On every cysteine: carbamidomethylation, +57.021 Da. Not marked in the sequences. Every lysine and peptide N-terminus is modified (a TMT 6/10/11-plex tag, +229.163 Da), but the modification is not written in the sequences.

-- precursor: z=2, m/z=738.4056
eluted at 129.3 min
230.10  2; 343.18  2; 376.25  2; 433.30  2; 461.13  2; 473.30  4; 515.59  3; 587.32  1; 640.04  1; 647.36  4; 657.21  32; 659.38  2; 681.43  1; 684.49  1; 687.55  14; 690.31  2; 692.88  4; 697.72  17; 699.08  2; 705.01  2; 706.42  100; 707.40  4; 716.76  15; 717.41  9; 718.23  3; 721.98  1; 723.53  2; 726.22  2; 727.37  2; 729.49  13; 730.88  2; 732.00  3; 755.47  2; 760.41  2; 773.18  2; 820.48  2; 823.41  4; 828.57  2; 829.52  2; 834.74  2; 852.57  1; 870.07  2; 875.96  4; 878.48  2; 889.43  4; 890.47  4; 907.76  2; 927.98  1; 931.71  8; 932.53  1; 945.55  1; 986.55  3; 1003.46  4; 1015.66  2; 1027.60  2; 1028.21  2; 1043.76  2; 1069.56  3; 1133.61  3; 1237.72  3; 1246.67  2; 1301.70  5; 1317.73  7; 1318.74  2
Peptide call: CAWLENPK
P(correct): 0.90
Formula: C61[13C]8H108N14[15N]2O17S | Intensity explained: 13% | Bond coverage: 5 of 7 | Source protein: 2-oxoglutarate dehydrogenase complex component E1 (Ogdh, Q5XI78) | Protein positions: 63-70 | Taxon: Rattus norvegicus | Neutral mass: 1474.797 Da | Peptide ends: one end was not made by the enzyme
Peak assignments:
376.25	y1 +K
473.30	y2 +P
587.32	y3 +N
829.52	y5 +LE
647.36	b3 +CAW
760.41	b4 +L
889.43	b5 +E
1003.46	b6 +N
1069.56	y7-NH3
986.55	b6-NH3
433.30	a2
729.49	p-H2O++

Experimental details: Sample from Rattus norvegicus. The protein sample was treated with trypsin for digestion. Peptides were fragmented with CID and the spectra were recorded on Orbitrap Fusion Lumos. Expect fragment mass errors of up to 0.5 m/z.